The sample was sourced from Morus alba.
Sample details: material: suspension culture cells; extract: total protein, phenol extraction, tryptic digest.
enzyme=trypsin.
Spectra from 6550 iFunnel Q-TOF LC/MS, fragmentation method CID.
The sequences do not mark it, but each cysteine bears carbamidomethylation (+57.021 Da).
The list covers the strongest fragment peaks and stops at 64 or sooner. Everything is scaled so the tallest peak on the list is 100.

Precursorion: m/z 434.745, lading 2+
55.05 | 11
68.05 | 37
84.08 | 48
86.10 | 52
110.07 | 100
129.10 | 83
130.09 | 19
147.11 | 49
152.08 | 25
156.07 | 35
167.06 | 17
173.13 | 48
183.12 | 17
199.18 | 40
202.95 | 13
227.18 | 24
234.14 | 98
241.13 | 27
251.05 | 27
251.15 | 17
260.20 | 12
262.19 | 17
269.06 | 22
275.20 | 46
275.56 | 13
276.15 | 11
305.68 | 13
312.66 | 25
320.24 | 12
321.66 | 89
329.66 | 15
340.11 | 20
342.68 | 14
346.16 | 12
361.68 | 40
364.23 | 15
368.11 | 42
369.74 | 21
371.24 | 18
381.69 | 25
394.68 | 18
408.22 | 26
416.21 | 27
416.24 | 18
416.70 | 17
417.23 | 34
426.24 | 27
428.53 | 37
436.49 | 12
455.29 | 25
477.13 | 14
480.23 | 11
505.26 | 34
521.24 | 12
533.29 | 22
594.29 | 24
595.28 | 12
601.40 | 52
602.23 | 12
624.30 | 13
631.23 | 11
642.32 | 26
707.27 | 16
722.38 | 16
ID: LLHDDKK (90%)
Chemical formula: C38H65N11O12 | Calculated monoisotopic mass: 867.4814 Da | Share of listed intensity explained: 39% | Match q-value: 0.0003 | Protein match: alpha-mannosidase (L484_008682, W9R0T3) | Position in protein: 687-693 | Measured neutral mass: 867.475 Da | Stretches of unproven order: none
Peaks accounted for: K-NH3 immonium 84.08, L/I immonium 86.10, H immonium 110.07, y1-H2O 129.10, y1-NH3 130.09, y1 147.11, a2 199.18, b2 227.18, y2 275.20, y5-H2O^2 312.66, y5^2 321.66, b3 364.23, y4 505.26, b5 594.29, y5-H2O 624.30, y5 642.32, b6 722.38